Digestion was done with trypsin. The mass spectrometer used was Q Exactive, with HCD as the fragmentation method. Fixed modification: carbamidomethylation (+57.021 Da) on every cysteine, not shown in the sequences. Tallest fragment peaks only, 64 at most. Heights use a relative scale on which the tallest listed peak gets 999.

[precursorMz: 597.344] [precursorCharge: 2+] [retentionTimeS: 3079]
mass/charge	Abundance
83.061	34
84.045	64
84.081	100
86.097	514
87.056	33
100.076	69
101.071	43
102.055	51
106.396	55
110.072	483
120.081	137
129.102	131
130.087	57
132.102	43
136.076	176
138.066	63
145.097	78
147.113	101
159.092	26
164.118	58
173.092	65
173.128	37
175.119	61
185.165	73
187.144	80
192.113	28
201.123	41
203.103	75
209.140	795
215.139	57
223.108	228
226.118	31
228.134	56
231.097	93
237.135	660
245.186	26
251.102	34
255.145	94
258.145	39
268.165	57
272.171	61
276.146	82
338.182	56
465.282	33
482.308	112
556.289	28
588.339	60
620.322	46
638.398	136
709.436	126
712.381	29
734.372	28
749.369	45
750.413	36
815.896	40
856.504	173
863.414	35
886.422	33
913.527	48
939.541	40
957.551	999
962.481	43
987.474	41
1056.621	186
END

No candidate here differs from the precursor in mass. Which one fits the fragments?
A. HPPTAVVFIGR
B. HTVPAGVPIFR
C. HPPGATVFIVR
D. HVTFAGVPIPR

The peptide is HVTFAGVPIPR (D). Matched ions (b and y): 2 for A, 4 for B, 2 for C and 12 for D.

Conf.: firm
Peak assignments: 86.10: imm(L/I), 110.07: imm(H), 120.08: imm(F), 173.13: internal VT-CO, 175.12: y1, 201.12: internal VT, 209.14: a2, 228.13: internal AGV, 237.14: b2, 255.15: y2-NH3, 272.17: y2, 338.18: b3, 465.28: y4-NH3, 482.31: y4, 556.29: b5, 588.34: parent-H2O 2+, 638.40: y6, 709.44: y7, 712.38: b7, 856.50: y8, 939.54: y9-H2O, 957.55: y9, 1056.62: y10